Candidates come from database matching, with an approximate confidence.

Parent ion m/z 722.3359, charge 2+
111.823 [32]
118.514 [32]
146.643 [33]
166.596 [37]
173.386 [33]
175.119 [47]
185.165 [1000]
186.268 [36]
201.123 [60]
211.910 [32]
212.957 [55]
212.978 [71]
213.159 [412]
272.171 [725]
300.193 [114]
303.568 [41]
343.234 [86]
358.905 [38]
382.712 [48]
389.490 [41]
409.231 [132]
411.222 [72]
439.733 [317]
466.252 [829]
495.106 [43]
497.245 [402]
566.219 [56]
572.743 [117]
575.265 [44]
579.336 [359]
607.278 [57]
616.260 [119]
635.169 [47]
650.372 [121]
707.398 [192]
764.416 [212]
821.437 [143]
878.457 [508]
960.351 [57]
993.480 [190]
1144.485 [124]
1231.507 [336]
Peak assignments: 175.119 y1 | 185.165 a2 | 201.123 internal IS | 213.159 b2 | 272.171 y2 | 300.193 b3 | 382.712 y8^2 | 409.231 y3 | 411.222 y9^2 | 439.733 y10^2 | 466.252 y4 | 497.245 y11^2 | 566.219 b5 | 572.743 y12^2 | 579.336 y5 | 616.260 y13^2 | 650.372 y6 | 707.398 y7 | 764.416 y8 | 821.437 y9 | 878.457 y10 | 993.480 y11 | 1144.485 y12 | 1231.507 y13
Top hit: VISC[+47.9847]DGGGGALGHPR
Conf.: good
PTMs: trioxidation on C4
Calculated mass: 1442.6572 Da
Precursor error: +0.0 ppm
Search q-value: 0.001
Source protein: NADH dehydrogenase [ubiquinone] iron-sulfur protein 6, mitochondrial (NDUFS6, P23934)
Residues: 84-98
Protein's organism: Bos taurus

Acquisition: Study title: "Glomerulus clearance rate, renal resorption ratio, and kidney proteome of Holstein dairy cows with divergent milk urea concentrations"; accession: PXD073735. This sample is of Bos taurus origin. Experimental condition: strain: German Holstein; material: kidney cortex and medulla; medium: total mixed ration, 15% crude protein. Proteolysis was carried out with trypsin. The mass spectrometer was Q Exactive HF.